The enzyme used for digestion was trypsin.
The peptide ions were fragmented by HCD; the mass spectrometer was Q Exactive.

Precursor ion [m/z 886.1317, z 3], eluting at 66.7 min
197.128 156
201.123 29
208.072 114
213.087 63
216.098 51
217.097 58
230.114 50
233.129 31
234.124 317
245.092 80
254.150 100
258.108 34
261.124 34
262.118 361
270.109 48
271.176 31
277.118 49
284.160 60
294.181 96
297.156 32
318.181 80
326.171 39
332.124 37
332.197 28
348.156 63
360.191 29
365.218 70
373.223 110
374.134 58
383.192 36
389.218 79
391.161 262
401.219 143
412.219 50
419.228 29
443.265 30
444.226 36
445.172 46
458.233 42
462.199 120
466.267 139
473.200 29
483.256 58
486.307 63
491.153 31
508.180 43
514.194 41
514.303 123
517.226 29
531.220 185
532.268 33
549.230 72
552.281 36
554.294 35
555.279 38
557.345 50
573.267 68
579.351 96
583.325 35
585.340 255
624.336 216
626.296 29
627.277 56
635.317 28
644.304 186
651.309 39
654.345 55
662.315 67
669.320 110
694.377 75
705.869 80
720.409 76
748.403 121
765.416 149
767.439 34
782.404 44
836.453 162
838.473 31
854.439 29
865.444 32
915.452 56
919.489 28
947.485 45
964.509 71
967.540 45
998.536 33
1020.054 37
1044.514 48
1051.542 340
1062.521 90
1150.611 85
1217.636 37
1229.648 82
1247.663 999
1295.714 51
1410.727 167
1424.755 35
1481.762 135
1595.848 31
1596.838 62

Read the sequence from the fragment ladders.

Precursor m/z = 886.1317, charge = 3+, neutral mass = 2655.373 Da.

Here is the y series, read from the C-terminus and starting from water plus a proton (19.018):
y2 294.181: +275.163 = a gap, perhaps F + K
y3 365.218: +71.037 = A
y4 466.267: +101.049 = T
y5 579.351: +113.084 = L/I
y6 694.377: +115.026 = D
y7 765.416: +71.039 = A
y8 836.453: +71.037 = A
y9 964.509: +128.056 = Q
y10 1051.542: +87.033 = S
y11 1150.611: +99.069 = V
y12 1247.663: +97.052 = P
y13 1410.727: +163.064 = Y
y14 1481.762: +71.035 = A
MH+ exceeds the last y ion by 1174.62, corresponding to a gap of unknown composition

b series, reading in from the N-terminus, initial value a proton (1.007):
b2 262.118: +261.111 = a gap, perhaps F + N
b3 391.161: +129.043 = E
b4 462.199: +71.038 = A
b5 549.230: +87.031 = S
b6 662.315: +113.085 = L/I
b ion 915.452: +253.137 = a gap, perhaps P + R
b ion 1062.521: +147.069 = F

b 1062.521 plus y 1481.762 differs from the neutral mass plus two protons by 113.10 = L/I

Combined: [261.111 Da]EASL[253.137 Da]FLAYPVSQAADLTA[275.163 Da]. These steps give only the mass of each gap. Any L could be I.

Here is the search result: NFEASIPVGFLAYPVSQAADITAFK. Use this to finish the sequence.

261.111: NF, 261.111 by calculation
253.137: PVG, 253.143 by calculation
275.163: FK, 275.163 by calculation
The peptide's calculated mass is 2655.358 Da.

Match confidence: almost certain, 99%
Ions assigned:
- y2+, 294.181
- y3+, 365.218
- y4+, 466.267
- y5+, 579.351
- y6+, 694.377
- y7+, 765.416
- y8+, 836.453
- y9+, 964.509
- y10+, 1051.542
- y11+, 1150.611
- y12+, 1247.663
- y12++, 624.336
- y13+, 1410.727
- y13++, 705.869
- y14+, 1481.762
- b2+, 262.118
- b3+, 391.161
- b4+, 462.199
- b5+, 549.230
- b6+, 662.315
- b9+, 915.452
- b10+, 1062.521
- y9-NH3+, 947.485
- y12-H2O+, 1229.648
- b2-NH3+, 245.092
- b3-NH3+, 374.134
- b4-NH3+, 445.172
- b5-H2O+, 531.220
- b6-H2O+, 644.304
- b10-H2O+, 1044.514
- a2+, 234.124
- int PV, 197.128
- int SI, 201.123
- int SQ, 216.098
- int YP-CO, 233.129
- int PVG, 254.150
- int AAD, 258.108
- int YP, 261.124
- int FE, 277.118
- int PVS, 284.160
- int GFL, 318.181
- int FLA, 332.197
- int FEA, 348.156
- int YPV, 360.191
- int GFLA, 389.218
- int PVGF, 401.219
- int PVSQ, 412.219
- int PVSQA, 483.256
- int PVGFL, 514.303
- int PVSQAA, 554.294
- int PVGFLA, 585.340